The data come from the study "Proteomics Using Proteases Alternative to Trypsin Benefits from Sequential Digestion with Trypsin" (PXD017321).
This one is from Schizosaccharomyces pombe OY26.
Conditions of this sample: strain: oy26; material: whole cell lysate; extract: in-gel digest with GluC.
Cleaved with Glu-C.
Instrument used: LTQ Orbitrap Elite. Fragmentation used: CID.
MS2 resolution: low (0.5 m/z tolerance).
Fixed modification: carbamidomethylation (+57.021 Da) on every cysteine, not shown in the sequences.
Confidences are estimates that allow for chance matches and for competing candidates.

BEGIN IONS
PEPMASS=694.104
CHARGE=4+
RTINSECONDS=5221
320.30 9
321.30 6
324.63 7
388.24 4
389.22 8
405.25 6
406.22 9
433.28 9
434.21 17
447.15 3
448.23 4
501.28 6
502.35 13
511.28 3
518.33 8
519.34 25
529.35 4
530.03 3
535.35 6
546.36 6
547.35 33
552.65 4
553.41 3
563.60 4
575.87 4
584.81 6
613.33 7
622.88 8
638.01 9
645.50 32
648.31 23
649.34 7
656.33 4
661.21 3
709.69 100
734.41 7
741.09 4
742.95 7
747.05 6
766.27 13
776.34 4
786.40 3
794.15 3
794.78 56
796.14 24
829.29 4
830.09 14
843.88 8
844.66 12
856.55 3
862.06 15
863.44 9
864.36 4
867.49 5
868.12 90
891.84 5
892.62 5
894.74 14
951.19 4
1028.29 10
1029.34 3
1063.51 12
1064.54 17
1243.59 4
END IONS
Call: TADTFISHLTVGIGAGQLKSGAPCRSE (near certain, 99%)
Mods: only the fixed ones | Molecular formula: C118H193N35O40S | Bonds covered: 12 of 26 | Species: Schizosaccharomyces pombe | Measured neutral mass: 2772.387 Da | Stretches of unproven order: T1-A2, D3-T4, F5-H8, I13-A15, G16-K19, P23-E27
Annotated peaks: y14^2 or b22^3 (709.69); y25^3 (868.12); y16^2 (794.78); y12^2 (645.50); y23^3 (796.14); y5 (648.31); y18^2 (894.74); y15^2 (766.27); b22^2 or y21^2 (1063.51); b21^2 (1028.29); b19^3 (638.01); y8 (863.44); b5-18 (518.33); b4 (389.22); y17^2 (843.88); b15^2 (742.95); y19^2 (951.19); y7 (776.34); y8 13C (864.36)